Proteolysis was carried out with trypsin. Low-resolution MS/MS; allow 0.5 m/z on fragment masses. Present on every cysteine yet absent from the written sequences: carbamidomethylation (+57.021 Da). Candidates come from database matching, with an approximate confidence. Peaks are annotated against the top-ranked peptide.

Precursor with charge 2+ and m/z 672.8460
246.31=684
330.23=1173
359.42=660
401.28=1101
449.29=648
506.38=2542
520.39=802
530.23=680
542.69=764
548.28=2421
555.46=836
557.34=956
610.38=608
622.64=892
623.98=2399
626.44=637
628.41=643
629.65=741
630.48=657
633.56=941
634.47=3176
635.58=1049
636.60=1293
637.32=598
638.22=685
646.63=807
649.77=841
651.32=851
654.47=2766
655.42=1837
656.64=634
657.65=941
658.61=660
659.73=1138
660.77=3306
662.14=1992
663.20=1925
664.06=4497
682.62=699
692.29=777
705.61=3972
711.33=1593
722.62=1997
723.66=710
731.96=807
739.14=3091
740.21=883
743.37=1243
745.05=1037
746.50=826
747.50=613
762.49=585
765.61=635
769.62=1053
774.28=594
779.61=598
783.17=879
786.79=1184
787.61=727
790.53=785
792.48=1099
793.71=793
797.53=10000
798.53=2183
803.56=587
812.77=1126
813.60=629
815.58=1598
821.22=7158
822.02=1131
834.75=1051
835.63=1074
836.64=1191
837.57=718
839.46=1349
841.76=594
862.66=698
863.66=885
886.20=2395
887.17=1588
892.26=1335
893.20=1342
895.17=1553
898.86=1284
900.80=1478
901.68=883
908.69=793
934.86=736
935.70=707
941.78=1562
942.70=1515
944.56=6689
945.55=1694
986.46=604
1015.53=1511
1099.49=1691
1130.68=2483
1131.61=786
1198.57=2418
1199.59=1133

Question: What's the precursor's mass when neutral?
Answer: By the relation M = (m/z − 1.00728) × 2, M is 1343.677 Da.

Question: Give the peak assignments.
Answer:
246.31 → y2 +VK
359.42 → y3 +L
506.38 → y4 +F
634.47 → y5 +Q
797.53 → y6 +Y
944.56 → y7 +F
1015.53 → y8 +A
1130.68 → y9 +D
330.23 → b3 +VDD
401.28 → b4 +A
548.28 → b5 +F
711.33 → b6 +Y
839.46 → b7 +Q
986.46 → b8 +F
1099.49 → b9 +L
1198.57 → b10 +V
530.23 → b5-H2O
664.06 → precursor-H2O++
635.58 → y5 M+1
798.53 → y6 M+1
945.55 → y7 M+1
1131.61 → y9 M+1
1199.59 → b10 M+1

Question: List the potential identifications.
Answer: VDDAFYQFLVK
Reliability: firm

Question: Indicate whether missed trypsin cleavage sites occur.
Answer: It has none.